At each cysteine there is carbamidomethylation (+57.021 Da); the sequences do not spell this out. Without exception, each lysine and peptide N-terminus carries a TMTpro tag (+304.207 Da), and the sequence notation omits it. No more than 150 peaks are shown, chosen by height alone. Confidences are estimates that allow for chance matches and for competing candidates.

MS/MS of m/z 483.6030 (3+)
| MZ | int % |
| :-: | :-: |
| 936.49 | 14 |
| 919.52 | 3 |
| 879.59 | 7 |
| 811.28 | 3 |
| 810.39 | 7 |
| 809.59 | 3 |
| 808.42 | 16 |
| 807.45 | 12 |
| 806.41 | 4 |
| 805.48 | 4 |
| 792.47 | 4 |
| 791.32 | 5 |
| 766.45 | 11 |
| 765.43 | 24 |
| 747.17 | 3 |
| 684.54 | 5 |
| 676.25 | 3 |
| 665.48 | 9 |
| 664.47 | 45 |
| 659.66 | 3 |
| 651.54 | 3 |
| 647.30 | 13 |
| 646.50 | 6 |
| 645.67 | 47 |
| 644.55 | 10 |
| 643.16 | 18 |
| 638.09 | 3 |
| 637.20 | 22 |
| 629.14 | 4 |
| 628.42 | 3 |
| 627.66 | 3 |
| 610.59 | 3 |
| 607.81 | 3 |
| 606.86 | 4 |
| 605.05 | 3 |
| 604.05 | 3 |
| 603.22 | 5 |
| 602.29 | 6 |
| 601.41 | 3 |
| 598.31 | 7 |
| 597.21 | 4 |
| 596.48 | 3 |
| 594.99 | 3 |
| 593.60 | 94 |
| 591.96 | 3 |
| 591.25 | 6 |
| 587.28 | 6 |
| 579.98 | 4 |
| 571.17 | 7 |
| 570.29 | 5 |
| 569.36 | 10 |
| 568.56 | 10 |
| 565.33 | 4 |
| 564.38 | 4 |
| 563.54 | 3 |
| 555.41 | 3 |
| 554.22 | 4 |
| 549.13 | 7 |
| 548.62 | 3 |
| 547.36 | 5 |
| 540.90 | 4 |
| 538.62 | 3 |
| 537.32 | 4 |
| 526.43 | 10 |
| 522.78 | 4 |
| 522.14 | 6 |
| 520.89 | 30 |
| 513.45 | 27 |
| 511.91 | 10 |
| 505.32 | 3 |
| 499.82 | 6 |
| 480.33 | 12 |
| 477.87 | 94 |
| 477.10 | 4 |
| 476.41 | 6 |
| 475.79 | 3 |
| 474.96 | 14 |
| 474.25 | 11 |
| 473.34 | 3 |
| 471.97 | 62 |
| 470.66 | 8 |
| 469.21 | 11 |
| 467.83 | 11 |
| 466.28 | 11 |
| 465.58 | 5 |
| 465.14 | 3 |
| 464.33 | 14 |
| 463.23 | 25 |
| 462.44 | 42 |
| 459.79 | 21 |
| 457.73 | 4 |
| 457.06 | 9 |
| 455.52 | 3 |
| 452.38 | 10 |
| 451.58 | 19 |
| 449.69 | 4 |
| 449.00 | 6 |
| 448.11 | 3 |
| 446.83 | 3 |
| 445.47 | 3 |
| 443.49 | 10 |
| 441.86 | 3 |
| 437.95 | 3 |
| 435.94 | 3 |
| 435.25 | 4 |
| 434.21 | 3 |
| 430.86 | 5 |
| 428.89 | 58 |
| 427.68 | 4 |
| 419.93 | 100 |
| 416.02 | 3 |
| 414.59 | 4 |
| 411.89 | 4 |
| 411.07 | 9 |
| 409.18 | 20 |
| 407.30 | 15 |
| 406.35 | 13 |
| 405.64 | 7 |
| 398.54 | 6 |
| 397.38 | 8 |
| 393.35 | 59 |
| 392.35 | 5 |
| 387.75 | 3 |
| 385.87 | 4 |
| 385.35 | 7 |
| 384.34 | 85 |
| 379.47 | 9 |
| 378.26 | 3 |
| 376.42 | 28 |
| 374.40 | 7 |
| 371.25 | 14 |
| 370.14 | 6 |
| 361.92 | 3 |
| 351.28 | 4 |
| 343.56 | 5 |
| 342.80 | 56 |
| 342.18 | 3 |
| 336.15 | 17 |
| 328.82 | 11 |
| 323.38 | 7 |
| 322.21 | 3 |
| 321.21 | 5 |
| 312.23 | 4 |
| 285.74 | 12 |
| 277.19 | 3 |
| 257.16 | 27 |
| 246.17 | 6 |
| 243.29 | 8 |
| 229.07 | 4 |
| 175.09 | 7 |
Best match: AHGNTALAYAR (0.99)
Molecular formula: C57[13C]7H102N18[15N]2O18; Monoisotopic mass: 1447.7857 Da; Error: +1.0 ppm; Bonds covered: 9 of 10; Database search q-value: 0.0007; Precursor neutral mass: 1447.787 Da
Fragment ions: [(246.17, "y(2)"), (409.18, "y(3)"), (480.33, "y(4)"), (664.47, "y(6)"), (765.43, "y(7)"), (879.59, "y(8)"), (936.49, "y(9)"), (469.21, "y(9)^2"), (376.42, "b(1)"), (513.45, "b(2)"), (285.74, "b(3)^2"), (684.54, "b(4)"), (342.80, "b(4)^2"), (393.35, "b(5)^2"), (428.89, "b(6)^2"), (520.89, "b(8)^2"), (462.44, "y(4)-H2O"), (384.34, "b(5)-H2O^2"), (419.93, "b(6)-H2O^2"), (593.60, "y(5) or b(9)-H2O^2"), (477.87, "prec-H2O^3"), (665.48, "y(6) isotope"), (766.45, "y(7) isotope")]

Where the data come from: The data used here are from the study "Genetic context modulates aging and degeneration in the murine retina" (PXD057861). The sample originates from Mus musculus. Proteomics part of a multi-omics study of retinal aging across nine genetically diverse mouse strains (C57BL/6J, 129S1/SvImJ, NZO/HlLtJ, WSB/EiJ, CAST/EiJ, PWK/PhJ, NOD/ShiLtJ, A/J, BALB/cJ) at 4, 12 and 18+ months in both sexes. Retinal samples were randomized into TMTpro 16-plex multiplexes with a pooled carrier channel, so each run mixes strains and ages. Conditions of this sample: material: retina; mixed conditions: nine mouse strains at 4, 12 and 18 months, both sexes, plus pooled carrier channel. Proteins were subjected to digestion with trypsin. For these measurements the instrument was Orbitrap Eclipse and fragmentation was done by CID. MS2 resolution: low (0.5 m/z tolerance).